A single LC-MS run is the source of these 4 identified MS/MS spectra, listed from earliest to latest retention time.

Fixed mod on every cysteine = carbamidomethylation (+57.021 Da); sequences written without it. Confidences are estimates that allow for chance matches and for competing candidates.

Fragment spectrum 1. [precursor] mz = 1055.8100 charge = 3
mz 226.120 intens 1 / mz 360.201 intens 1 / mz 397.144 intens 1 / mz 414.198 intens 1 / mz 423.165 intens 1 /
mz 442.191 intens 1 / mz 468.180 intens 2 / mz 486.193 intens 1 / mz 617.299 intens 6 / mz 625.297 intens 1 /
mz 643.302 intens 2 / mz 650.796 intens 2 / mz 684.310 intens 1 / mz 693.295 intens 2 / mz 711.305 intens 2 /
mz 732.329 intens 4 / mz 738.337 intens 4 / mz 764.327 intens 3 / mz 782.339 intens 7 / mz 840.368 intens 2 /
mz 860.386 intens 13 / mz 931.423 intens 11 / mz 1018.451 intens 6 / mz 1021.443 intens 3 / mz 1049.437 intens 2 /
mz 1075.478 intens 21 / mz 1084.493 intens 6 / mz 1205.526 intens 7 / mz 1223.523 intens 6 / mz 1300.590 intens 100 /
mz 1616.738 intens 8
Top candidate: GGNGAEPQAPESQPTQSTQPQGSAGADQEGGAR - highly likely
Precursor error: +2.9 ppm
Assignments:
mz 226.120 intens 1 "int(PQ)" / mz 360.201 intens 1 "y4+" / mz 397.144 intens 1 "unknown" / mz 414.198 intens 1 "int(SQPT)" / mz 423.165 intens 1 "unknown" /
mz 442.191 intens 1 "int(PESQ)" / mz 468.180 intens 2 "b6-H2O+" / mz 486.193 intens 1 "b6+" / mz 617.299 intens 6 "y6+" / mz 625.297 intens 1 "unknown" /
mz 643.302 intens 2 "int(PTQSTQ)" / mz 650.796 intens 2 "y14++" / mz 684.310 intens 1 "unknown" / mz 693.295 intens 2 "b8-H2O+" / mz 711.305 intens 2 "b8+" /
mz 732.329 intens 4 "y7+" / mz 738.337 intens 4 "unknown" / mz 764.327 intens 3 "b9-H2O+" / mz 782.339 intens 7 "b9+" / mz 840.368 intens 2 "unknown" /
mz 860.386 intens 13 "y9+" / mz 931.423 intens 11 "y10+" / mz 1018.451 intens 6 "y11+" / mz 1021.443 intens 3 "unknown" / mz 1049.437 intens 2 "unknown" /
mz 1075.478 intens 21 "y12+" / mz 1084.493 intens 6 "unknown" / mz 1205.526 intens 7 "b13-H2O+" / mz 1223.523 intens 6 "b13+" / mz 1300.590 intens 100 "y14+" /
mz 1616.738 intens 8 "y17+"

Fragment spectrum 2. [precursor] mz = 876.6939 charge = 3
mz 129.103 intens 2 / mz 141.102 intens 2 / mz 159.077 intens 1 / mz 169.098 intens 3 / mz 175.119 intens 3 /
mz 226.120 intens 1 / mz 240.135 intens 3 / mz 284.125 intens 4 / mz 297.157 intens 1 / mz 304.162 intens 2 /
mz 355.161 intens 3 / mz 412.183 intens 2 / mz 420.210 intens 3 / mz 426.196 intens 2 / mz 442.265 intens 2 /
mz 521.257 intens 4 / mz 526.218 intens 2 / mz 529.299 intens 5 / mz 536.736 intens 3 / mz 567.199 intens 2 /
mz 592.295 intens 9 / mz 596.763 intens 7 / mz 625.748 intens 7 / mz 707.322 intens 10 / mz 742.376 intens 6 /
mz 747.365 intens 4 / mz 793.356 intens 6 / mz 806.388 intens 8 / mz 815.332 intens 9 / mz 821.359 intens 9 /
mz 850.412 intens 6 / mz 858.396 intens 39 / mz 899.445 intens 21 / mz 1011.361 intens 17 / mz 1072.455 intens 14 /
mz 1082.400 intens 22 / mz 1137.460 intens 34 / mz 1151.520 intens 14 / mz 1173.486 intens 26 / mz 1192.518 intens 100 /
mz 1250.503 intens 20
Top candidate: DAPAAGDNSAHCGPDPCEVDATGSEK - highly likely
Precursor error: +3.7 ppm
Assignments:
mz 129.103 intens 2 "y1-H2O+" / mz 141.102 intens 2 "int(AP-CO)" / mz 159.077 intens 1 "a2+" / mz 169.098 intens 3 "int(AP)" / mz 175.119 intens 3 "unknown" /
mz 226.120 intens 1 "unknown" / mz 240.135 intens 3 "int(APA)" / mz 284.125 intens 4 "b3+" / mz 297.157 intens 1 "int(PAAG)" / mz 304.162 intens 2 "unknown" /
mz 355.161 intens 3 "b4+" / mz 412.183 intens 2 "int(PAAGD)" / mz 420.210 intens 3 "y4+" / mz 426.196 intens 2 "b5+" / mz 442.265 intens 2 "unknown" /
mz 521.257 intens 4 "y5+" / mz 526.218 intens 2 "unknown" / mz 529.299 intens 5 "unknown" / mz 536.736 intens 3 "unknown" / mz 567.199 intens 2 "unknown" /
mz 592.295 intens 9 "y6+" / mz 596.763 intens 7 "y11++" / mz 625.748 intens 7 "unknown" / mz 707.322 intens 10 "y7+" / mz 742.376 intens 6 "unknown" /
mz 747.365 intens 4 "unknown" / mz 793.356 intens 6 "unknown" / mz 806.388 intens 8 "y8+" / mz 815.332 intens 9 "unknown" / mz 821.359 intens 9 "unknown" /
mz 850.412 intens 6 "unknown" / mz 858.396 intens 39 "unknown" / mz 899.445 intens 21 "unknown" / mz 1011.361 intens 17 "unknown" / mz 1072.455 intens 14 "unknown" /
mz 1082.400 intens 22 "unknown" / mz 1137.460 intens 34 "y22++" / mz 1151.520 intens 14 "unknown" / mz 1173.486 intens 26 "unknown" / mz 1192.518 intens 100 "y11+" /
mz 1250.503 intens 20 "unknown"

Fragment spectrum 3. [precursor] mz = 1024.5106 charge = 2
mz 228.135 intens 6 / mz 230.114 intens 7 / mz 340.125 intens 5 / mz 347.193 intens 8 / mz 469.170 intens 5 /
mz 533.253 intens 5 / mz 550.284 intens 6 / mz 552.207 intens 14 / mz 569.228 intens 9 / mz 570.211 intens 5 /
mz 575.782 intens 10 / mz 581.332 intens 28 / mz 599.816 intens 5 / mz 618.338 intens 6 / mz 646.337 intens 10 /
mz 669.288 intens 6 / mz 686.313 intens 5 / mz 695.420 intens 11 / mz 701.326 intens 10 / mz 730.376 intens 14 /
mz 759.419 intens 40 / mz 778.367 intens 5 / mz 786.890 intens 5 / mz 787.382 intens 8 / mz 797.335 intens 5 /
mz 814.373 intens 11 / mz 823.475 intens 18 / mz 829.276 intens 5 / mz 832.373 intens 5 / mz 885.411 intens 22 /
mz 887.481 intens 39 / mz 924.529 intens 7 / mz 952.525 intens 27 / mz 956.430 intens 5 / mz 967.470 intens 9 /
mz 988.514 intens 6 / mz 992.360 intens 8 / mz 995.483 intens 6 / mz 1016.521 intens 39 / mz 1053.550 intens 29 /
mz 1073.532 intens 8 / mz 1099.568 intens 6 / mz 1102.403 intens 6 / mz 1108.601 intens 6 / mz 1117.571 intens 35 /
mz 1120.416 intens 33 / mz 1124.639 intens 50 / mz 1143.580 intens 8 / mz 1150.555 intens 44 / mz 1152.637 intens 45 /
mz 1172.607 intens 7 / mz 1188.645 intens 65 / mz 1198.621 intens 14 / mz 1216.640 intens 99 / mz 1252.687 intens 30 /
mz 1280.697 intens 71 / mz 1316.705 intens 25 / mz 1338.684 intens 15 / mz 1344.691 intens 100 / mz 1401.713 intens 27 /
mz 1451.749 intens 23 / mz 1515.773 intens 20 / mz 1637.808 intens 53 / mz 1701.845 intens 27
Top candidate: RTM[Oxidation]QLLQETVQGNGETQV - almost certain
Precursor error: +3.0 ppm
Assignments:
mz 228.135 intens 6 "y2-H2O+" / mz 230.114 intens 7 "unknown" / mz 340.125 intens 5 "unknown" / mz 347.193 intens 8 "y3+" / mz 469.170 intens 5 "unknown" /
mz 533.253 intens 5 "b4+" / mz 550.284 intens 6 "b9-H2O++" / mz 552.207 intens 14 "unknown" / mz 569.228 intens 9 "unknown" / mz 570.211 intens 5 "unknown" /
mz 575.782 intens 10 "unknown" / mz 581.332 intens 28 "unknown" / mz 599.816 intens 5 "b10-H2O++" / mz 618.338 intens 6 "a5+" / mz 646.337 intens 10 "b5+" /
mz 669.288 intens 6 "unknown" / mz 686.313 intens 5 "y7-H2O+" / mz 695.420 intens 11 "b6-CH4SO+" / mz 701.326 intens 10 "unknown" / mz 730.376 intens 14 "unknown" /
mz 759.419 intens 40 "b6+" / mz 778.367 intens 5 "unknown" / mz 786.890 intens 5 "b14++" / mz 787.382 intens 8 "unknown" / mz 797.335 intens 5 "unknown" /
mz 814.373 intens 11 "y8-H2O+" / mz 823.475 intens 18 "b7-CH4SO+" / mz 829.276 intens 5 "unknown" / mz 832.373 intens 5 "y8+" / mz 885.411 intens 22 "unknown" /
mz 887.481 intens 39 "b7+" / mz 924.529 intens 7 "unknown" / mz 952.525 intens 27 "b8-CH4SO+" / mz 956.430 intens 5 "unknown" / mz 967.470 intens 9 "unknown" /
mz 988.514 intens 6 "unknown" / mz 992.360 intens 8 "unknown" / mz 995.483 intens 6 "unknown" / mz 1016.521 intens 39 "b8+" / mz 1053.550 intens 29 "unknown" /
mz 1073.532 intens 8 "unknown" / mz 1099.568 intens 6 "b9-H2O+" / mz 1102.403 intens 6 "unknown" / mz 1108.601 intens 6 "unknown" / mz 1117.571 intens 35 "b9+" /
mz 1120.416 intens 33 "unknown" / mz 1124.639 intens 50 "unknown" / mz 1143.580 intens 8 "unknown" / mz 1150.555 intens 44 "unknown" / mz 1152.637 intens 45 "b10-CH4SO+" /
mz 1172.607 intens 7 "unknown" / mz 1188.645 intens 65 "a10+" / mz 1198.621 intens 14 "b10-H2O+" / mz 1216.640 intens 99 "b10+" / mz 1252.687 intens 30 "unknown" /
mz 1280.697 intens 71 "b11-CH4SO+" / mz 1316.705 intens 25 "a11+" / mz 1338.684 intens 15 "unknown" / mz 1344.691 intens 100 "b11+" / mz 1401.713 intens 27 "b12+" /
mz 1451.749 intens 23 "unknown" / mz 1515.773 intens 20 "b13+" / mz 1637.808 intens 53 "unknown" / mz 1701.845 intens 27 "b15+"

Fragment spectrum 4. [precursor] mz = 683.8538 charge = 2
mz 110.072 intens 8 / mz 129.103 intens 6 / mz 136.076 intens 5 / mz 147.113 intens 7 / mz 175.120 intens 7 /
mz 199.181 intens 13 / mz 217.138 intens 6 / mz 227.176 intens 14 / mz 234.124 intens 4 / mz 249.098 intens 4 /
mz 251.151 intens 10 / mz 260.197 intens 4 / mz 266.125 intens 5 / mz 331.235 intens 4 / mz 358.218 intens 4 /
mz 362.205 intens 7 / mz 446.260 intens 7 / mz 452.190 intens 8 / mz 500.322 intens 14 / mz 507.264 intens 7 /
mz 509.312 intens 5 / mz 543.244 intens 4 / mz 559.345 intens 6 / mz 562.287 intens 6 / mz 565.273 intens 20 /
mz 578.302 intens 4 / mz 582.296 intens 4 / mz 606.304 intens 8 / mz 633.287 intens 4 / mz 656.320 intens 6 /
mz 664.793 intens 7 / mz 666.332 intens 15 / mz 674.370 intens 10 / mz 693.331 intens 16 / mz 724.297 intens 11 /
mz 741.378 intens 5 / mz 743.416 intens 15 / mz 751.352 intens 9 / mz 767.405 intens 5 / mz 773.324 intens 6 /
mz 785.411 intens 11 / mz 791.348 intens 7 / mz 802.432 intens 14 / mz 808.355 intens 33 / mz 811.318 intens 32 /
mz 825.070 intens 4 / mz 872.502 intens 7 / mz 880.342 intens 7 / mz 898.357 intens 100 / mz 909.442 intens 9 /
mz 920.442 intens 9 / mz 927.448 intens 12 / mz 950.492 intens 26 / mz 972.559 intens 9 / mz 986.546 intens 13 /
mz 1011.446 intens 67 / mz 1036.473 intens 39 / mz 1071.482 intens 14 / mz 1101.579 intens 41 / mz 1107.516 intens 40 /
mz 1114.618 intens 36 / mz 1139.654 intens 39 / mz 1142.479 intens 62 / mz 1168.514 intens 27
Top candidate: HQDALQDIDAIK - almost certain
Precursor error: +3.1 ppm
Assignments:
mz 110.072 intens 8 "H immonium" / mz 129.103 intens 6 "y1-H2O+" / mz 136.076 intens 5 "unknown" / mz 147.113 intens 7 "y1+" / mz 175.120 intens 7 "unknown" /
mz 199.181 intens 13 "unknown" / mz 217.138 intens 6 "unknown" / mz 227.176 intens 14 "unknown" / mz 234.124 intens 4 "unknown" / mz 249.098 intens 4 "b2-NH3+" /
mz 251.151 intens 10 "unknown" / mz 260.197 intens 4 "y2+" / mz 266.125 intens 5 "b2+" / mz 331.235 intens 4 "y3+" / mz 358.218 intens 4 "unknown" /
mz 362.205 intens 7 "unknown" / mz 446.260 intens 7 "y4+" / mz 452.190 intens 8 "b4+" / mz 500.322 intens 14 "unknown" / mz 507.264 intens 7 "unknown" /
mz 509.312 intens 5 "unknown" / mz 543.244 intens 4 "unknown" / mz 559.345 intens 6 "y5+" / mz 562.287 intens 6 "unknown" / mz 565.273 intens 20 "b5+" /
mz 578.302 intens 4 "unknown" / mz 582.296 intens 4 "unknown" / mz 606.304 intens 8 "unknown" / mz 633.287 intens 4 "unknown" / mz 656.320 intens 6 "unknown" /
mz 664.793 intens 7 "unknown" / mz 666.332 intens 15 "unknown" / mz 674.370 intens 10 "y6+" / mz 693.331 intens 16 "b6+" / mz 724.297 intens 11 "unknown" /
mz 741.378 intens 5 "unknown" / mz 743.416 intens 15 "unknown" / mz 751.352 intens 9 "unknown" / mz 767.405 intens 5 "unknown" / mz 773.324 intens 6 "unknown" /
mz 785.411 intens 11 "y7-NH3+" / mz 791.348 intens 7 "unknown" / mz 802.432 intens 14 "y7+" / mz 808.355 intens 33 "b7+" / mz 811.318 intens 32 "unknown" /
mz 825.070 intens 4 "unknown" / mz 872.502 intens 7 "unknown" / mz 880.342 intens 7 "unknown" / mz 898.357 intens 100 "unknown" / mz 909.442 intens 9 "unknown" /
mz 920.442 intens 9 "unknown" / mz 927.448 intens 12 "unknown" / mz 950.492 intens 26 "unknown" / mz 972.559 intens 9 "unknown" / mz 986.546 intens 13 "y9+" /
mz 1011.446 intens 67 "unknown" / mz 1036.473 intens 39 "b9+" / mz 1071.482 intens 14 "unknown" / mz 1101.579 intens 41 "y10+" / mz 1107.516 intens 40 "b10+" /
mz 1114.618 intens 36 "unknown" / mz 1139.654 intens 39 "unknown" / mz 1142.479 intens 62 "unknown" / mz 1168.514 intens 27 "unknown"
Looks chimeric with: LLMLSSCSDGSAK (2+), giving b2+ 227.176, b3+ 358.218, y4+ 362.205, y7+ 724.297, y9+ 898.357, y10+ 1011.446, y11+ 1142.479

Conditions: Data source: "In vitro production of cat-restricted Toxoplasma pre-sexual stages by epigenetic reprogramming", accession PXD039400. The study covers Homo sapiens and Toxoplasma gondii RH. Conditions of this sample: strain: RH AP2XII-1 mAID / AP2XI-2 mAID; material: infected human foreskin fibroblast cells; genotype: AP2XII-1 and AP2XI-2 conditional double knockdown (auxin-inducible degron); treatment: indole-3-acetic acid (AP2 depletion); time: 48 h; medium: DMEM with 10% fetal bovine serum. Cleavage enzyme: trypsin. The mass spectrometer was Q Exactive HF.